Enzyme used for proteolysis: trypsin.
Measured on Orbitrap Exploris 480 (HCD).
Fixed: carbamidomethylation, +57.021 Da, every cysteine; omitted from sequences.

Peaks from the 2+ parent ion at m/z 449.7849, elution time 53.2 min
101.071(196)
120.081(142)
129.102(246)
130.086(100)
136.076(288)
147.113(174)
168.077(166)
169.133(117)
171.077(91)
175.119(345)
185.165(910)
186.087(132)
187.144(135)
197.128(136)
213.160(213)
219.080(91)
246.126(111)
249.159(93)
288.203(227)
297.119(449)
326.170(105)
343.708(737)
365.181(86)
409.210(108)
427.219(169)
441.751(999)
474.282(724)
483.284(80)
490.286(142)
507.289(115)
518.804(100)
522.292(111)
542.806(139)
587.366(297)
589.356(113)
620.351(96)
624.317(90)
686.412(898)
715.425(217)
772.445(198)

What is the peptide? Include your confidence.
VIPVETIK (98%)

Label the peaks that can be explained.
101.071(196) unassigned
120.081(142) unassigned
129.102(246) y1-18
130.086(100) y1-17
136.076(288) unassigned
147.113(174) y1
168.077(166) unassigned
169.133(117) unassigned
171.077(91) unassigned
175.119(345) unassigned
185.165(910) a2
186.087(132) unassigned
187.144(135) unassigned
197.128(136) unassigned
213.160(213) b2
219.080(91) unassigned
246.126(111) unassigned
249.159(93) unassigned
288.203(227) unassigned
297.119(449) unassigned
326.170(105) PVE internal
343.708(737) y6^2+
365.181(86) unassigned
409.210(108) unassigned
427.219(169) PVET internal
441.751(999) unassigned
474.282(724) unassigned
483.284(80) unassigned
490.286(142) y4
507.289(115) unassigned
518.804(100) unassigned
522.292(111) unassigned
542.806(139) unassigned
587.366(297) unassigned
589.356(113) y5
620.351(96) unassigned
624.317(90) unassigned
686.412(898) y6
715.425(217) unassigned
772.445(198) unassigned
Likely interfering peptide: QGQIWIR [z=2] - y1 175.119, b2 186.087, y2 288.203, y3 474.282, y4 587.366, y5 715.425, y6 772.445